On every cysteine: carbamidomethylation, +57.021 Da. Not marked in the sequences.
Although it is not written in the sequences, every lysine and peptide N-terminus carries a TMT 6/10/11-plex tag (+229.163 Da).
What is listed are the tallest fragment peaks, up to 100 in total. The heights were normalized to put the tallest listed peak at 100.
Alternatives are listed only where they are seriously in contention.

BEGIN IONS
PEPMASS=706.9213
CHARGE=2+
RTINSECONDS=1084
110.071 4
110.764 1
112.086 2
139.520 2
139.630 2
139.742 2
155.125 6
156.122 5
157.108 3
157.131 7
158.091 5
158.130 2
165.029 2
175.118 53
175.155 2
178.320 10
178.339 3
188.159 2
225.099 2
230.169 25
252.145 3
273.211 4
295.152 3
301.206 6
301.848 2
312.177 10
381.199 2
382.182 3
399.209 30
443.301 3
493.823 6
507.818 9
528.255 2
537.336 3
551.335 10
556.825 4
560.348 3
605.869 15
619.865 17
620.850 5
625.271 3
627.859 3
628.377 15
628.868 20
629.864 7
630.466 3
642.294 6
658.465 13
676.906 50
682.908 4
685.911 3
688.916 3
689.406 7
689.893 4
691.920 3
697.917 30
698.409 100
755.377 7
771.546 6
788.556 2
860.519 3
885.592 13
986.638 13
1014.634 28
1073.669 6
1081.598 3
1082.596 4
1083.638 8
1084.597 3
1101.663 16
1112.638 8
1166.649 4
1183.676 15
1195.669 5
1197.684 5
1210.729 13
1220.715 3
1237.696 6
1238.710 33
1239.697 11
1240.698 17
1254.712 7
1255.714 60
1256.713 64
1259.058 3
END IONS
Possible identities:
#1 AKLNESHR	firm
Modifications: only the fixed ones; Calculated monoisotopic mass: 1411.8301 Da; Stretches of unproven order: none
Matched peaks: y1 at 175.118, y2 at 312.177, y3 at 399.209, y4 at 528.255, y5 at 642.294, y6 at 755.377, y7 at 1112.638, y7²⁺ at 556.825, b1 at 301.206, b2 at 658.465, b3 at 771.546, b4 at 885.592, b4²⁺ at 443.301, b5 at 1014.634, b5²⁺ at 507.818, b6 at 1101.663, b6²⁺ at 551.335, b7 at 1238.710, b7²⁺ at 619.865, y1-H2O at 157.108, y1-NH3 at 158.091, y2-NH3 at 295.152, y3-H2O at 381.199, y3-NH3 at 382.182, y5-NH3 at 625.271, b6-H2O at 1083.638, b7-H2O at 1220.715, a1 at 273.211, a2 at 630.466, a5 at 986.638, a6 at 1073.669, a7 at 1210.729, precursor-H2O²⁺ at 697.917, precursor-NH3²⁺ at 698.409, SH internal at 225.099, immonium H at 110.071, immonium R-NH3 at 112.086, intact tag at 230.169

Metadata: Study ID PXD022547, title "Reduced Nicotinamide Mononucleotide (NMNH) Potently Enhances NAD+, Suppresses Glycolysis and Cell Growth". The sample analysed here came from Homo sapiens. Sample conditions: material: cultured cells. Digested with trypsin. Instrument = Orbitrap Fusion Lumos; fragmentation = HCD.